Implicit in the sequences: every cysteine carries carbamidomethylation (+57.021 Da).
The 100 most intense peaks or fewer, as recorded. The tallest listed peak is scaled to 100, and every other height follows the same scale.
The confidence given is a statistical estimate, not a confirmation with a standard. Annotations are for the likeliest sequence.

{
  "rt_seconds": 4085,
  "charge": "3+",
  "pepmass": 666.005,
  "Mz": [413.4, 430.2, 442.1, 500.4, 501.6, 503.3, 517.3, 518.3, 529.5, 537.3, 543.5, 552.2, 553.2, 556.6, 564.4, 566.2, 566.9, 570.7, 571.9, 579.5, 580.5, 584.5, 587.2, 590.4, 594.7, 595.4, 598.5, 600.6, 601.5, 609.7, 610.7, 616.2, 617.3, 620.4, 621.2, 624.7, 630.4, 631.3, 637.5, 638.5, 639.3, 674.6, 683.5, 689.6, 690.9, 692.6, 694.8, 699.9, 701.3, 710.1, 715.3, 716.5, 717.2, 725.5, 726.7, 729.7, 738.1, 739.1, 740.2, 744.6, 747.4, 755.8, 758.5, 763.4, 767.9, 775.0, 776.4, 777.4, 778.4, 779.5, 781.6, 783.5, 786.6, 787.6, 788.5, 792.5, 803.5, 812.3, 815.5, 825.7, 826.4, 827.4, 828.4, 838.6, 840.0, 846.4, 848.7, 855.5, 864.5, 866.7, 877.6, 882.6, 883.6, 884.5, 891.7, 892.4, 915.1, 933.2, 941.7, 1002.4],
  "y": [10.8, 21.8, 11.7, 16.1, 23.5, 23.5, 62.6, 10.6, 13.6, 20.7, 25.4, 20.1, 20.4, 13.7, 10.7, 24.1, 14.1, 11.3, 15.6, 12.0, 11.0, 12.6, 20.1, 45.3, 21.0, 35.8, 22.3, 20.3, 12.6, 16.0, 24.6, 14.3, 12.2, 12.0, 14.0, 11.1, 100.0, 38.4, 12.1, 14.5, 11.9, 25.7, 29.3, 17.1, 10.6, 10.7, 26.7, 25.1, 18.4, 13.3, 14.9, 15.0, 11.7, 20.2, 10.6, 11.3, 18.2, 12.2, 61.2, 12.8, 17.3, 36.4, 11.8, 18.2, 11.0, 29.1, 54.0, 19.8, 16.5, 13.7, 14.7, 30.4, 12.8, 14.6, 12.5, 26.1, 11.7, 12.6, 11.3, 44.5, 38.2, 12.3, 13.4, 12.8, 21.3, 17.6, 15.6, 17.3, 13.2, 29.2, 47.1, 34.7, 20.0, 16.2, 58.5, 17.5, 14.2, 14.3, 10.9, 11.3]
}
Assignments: 776.4 y6, 877.6 y7, 590.4 y5, 792.5 y13^2, 503.3 y4, 598.5 b6, 777.4 y6 M+1, 413.4 b4
Top candidate: ISVIGQTM[+15.9949]SWTWSSLQR (prob. 99%)
Mods: oxidation on M8
Formula: C88H138N24O27S
Cleavages seen: 6 of 16
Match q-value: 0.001
Precursor neutral mass: 1994.993 Da
Order not shown by the fragments: I1-I4, G5-Q6, T7-W10, S14-R17

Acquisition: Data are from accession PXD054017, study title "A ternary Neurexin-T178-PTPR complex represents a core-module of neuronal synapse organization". The study's record names Mus musculus and Rattus norvegicus. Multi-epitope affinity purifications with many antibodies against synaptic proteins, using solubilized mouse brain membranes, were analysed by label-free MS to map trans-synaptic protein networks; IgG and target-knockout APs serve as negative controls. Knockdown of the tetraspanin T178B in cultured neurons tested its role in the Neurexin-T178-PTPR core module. The sample: material: brain membrane fraction; treatment: affinity purification with anti-NRX1-3; method: Orbitrap Elite, CID top10. Protease: trypsin. Ions fragmented via CID. Fragment masses are of low resolution, good to about 0.5 m/z.